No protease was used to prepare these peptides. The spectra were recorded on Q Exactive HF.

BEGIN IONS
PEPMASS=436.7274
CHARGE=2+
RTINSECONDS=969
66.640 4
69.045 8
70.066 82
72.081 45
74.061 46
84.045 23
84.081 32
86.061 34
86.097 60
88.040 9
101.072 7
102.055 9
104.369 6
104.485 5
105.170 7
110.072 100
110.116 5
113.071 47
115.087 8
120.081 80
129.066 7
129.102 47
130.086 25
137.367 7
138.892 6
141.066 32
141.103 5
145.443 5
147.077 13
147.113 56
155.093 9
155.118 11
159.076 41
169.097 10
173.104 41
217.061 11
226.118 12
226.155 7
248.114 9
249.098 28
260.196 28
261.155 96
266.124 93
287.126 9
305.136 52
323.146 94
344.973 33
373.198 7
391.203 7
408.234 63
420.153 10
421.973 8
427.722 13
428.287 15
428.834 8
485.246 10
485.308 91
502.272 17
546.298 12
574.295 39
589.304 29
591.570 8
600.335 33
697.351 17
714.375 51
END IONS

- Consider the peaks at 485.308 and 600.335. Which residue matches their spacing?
  Difference 115.027, in line with aspartate (D) (residue mass 115.027).

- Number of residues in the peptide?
  The peptide has 9 residues.

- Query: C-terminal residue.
  Residue: lysine (K).

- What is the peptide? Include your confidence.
  GTNDGPALK - 99%

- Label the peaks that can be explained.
  70.07 → P immonium
74.06 → T immonium
84.08 → K-NH3 immonium
86.10 → L/I immonium
88.04 → D immonium
129.10 → y(1)-H2O
130.09 → y(1)-NH3
141.07 → b(2)-H2O
147.11 → y(1)
159.08 → b(2)
226.12 → internal GPA
260.20 → y(2)
427.72 → precursor-H2O^2+
428.29 → y(4)
485.31 → y(5)
600.34 → y(6)
697.35 → y(7)-NH3
714.38 → y(7)

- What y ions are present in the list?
  y1, y2, y4, y5, y6 and y7.

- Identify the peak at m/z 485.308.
  The peak at m/z 485.308 is y(5): the last 5 residues (GPALK), charge 1+.

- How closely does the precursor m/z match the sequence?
  Computed m/z 436.7272, giving +0.3 ppm error.

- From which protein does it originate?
  Plasma membrane calcium-transporting ATPase 3 (ATP2B3, Q16720), residues 795 to 803 (shared; other genes: 3).